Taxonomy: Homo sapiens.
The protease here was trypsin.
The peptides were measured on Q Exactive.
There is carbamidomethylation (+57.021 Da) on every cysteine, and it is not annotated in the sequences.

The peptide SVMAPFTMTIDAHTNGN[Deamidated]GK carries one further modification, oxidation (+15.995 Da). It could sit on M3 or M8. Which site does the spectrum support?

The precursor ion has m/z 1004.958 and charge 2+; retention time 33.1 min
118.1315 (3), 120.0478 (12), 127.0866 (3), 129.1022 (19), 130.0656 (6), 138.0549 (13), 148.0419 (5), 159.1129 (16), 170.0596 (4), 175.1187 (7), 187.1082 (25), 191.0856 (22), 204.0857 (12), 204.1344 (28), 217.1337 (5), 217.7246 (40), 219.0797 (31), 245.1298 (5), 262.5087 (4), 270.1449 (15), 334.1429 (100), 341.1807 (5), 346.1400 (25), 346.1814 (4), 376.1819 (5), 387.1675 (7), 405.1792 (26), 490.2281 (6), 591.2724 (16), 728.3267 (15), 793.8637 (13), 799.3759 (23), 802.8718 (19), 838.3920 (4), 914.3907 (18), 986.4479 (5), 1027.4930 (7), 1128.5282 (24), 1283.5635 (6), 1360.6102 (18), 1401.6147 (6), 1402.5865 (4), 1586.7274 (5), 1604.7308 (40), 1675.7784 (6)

M3 accounts for b3 at 334.1429, b4 at 405.1792 and y15 at 1604.7308, which M8 cannot do. Modification site M3, peptide SVM[Oxidation]APFTMTIDAHTNGN[Deamidated]GK.

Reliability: 95%
Fragment assignments: 129.10 = y1-H2O | 159.11 = a2 | 187.11 = b2 | 191.09 = internal-M[Oxidation]A-CO | 204.13 = y2 | 217.13 = internal-PF-CO | 219.08 = internal-M[Oxidation]A | 245.13 = internal-PF | 270.14 = b3-CH4SO | 334.14 = b3 | 341.18 = b4-CH4SO | 346.18 = internal-MTI | 376.18 = y4 | 387.17 = b4-H2O | 405.18 = b4 | 490.23 = y5 | 591.27 = y6 | 728.33 = y7 | 793.86 = y15-H2O²⁺ | 799.38 = y8 | 802.87 = y15²⁺ | 838.39 = y16²⁺ | 914.39 = y9 | 1027.49 = y10 | 1128.53 = y11 | 1360.61 = y13 | 1586.73 = y15-H2O | 1604.73 = y15 | 1675.78 = y16